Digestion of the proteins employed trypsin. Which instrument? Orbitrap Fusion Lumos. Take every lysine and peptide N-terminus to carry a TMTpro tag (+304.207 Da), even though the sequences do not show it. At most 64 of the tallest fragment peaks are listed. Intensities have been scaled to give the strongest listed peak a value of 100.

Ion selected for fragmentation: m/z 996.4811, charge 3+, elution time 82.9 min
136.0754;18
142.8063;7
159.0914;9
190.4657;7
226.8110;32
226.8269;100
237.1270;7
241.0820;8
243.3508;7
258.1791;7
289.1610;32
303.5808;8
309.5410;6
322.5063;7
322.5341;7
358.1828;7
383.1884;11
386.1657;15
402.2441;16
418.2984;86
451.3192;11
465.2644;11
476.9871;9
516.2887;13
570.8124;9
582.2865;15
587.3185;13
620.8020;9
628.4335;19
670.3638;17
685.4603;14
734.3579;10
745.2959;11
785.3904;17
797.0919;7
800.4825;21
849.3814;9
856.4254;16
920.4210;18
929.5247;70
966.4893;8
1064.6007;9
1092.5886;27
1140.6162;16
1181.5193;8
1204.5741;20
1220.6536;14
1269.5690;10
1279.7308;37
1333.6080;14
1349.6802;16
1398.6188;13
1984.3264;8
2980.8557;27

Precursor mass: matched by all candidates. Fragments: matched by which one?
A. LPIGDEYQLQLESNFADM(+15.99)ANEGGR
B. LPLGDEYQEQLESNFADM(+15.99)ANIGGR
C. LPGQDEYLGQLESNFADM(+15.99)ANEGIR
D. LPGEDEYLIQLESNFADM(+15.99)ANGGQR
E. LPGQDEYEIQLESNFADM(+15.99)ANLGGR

Selected: B, LPLGDEYQEQLESNFADM(+15.99)ANIGGR.

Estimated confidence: near certain
Peak annotations: Y immonium at 136.0754; y3 at 289.1610; internal PLGD at 383.1884; internal QEQ at 386.1657; y4 at 402.2441; b1 at 418.2984; y5 at 516.2887; y6 at 587.3185; b3 at 628.4335; y7-CH4SO at 670.3638; b4 at 685.4603; y7 at 734.3579; y8-CH4SO at 785.3904; b5 at 800.4825; y8 at 849.3814; y9-CH4SO at 856.4254; y9 at 920.4210; b6 at 929.5247; b7 at 1092.5886; y11 at 1181.5193; y12-CH4SO at 1204.5741; b8 at 1220.6536; y13-CH4SO at 1333.6080; b9 at 1349.6802